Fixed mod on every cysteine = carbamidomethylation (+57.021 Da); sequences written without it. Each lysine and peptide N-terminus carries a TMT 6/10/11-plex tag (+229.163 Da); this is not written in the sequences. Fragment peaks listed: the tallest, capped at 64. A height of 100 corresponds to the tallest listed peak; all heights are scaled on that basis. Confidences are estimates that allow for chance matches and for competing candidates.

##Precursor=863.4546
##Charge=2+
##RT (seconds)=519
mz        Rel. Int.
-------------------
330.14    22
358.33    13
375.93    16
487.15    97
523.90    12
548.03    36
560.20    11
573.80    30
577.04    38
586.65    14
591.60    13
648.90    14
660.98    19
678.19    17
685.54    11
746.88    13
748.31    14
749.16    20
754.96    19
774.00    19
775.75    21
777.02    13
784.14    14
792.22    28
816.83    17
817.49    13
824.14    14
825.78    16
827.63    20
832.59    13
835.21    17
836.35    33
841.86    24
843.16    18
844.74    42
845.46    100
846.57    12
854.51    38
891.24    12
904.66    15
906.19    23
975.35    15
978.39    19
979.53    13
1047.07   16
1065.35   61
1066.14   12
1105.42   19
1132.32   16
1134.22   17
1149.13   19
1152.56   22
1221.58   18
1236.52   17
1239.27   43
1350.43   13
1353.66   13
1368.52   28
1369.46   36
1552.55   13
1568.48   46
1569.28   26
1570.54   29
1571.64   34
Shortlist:
1) QESSSSVNTSNK, probability 99%
Modified residues: only the fixed ones
Formula: C64[13C]8H122N18[15N]2O28
Explained intensity: 38%
Bond coverage: 11 of 11
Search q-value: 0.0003
Species: Homo sapiens
Stretches of unproven order: none
Ions assigned: 330.14 a1, 375.93 y1, 487.15 b2, 560.20 y3-NH3, 577.04 y3, 660.98 b4, 678.19 y4, 748.31 b5, 792.22 y5, 835.21 b6, 854.51 p-H2O²⁺, 891.24 y6, 978.39 y7, 979.53 y7 13C, 1065.35 y8, 1132.32 b9-NH3, 1152.56 y9, 1236.52 b10, 1239.27 y10, 1350.43 b11, 1368.52 y11

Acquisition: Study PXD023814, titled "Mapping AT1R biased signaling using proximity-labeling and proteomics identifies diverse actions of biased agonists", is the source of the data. The sample was prepared from Homo sapiens. Sample conditions: material: cells (streptavidin-enriched proximity-labeled proteins); genotype: doxycycline-inducible AT1R-APEX overexpression; extract: biotin-streptavidin enrichment; method: TMT multiplexed labeling, Orbitrap. The protease here was trypsin. The spectra were recorded with CID fragmentation. Low-resolution MS/MS; allow 0.5 m/z on fragment masses.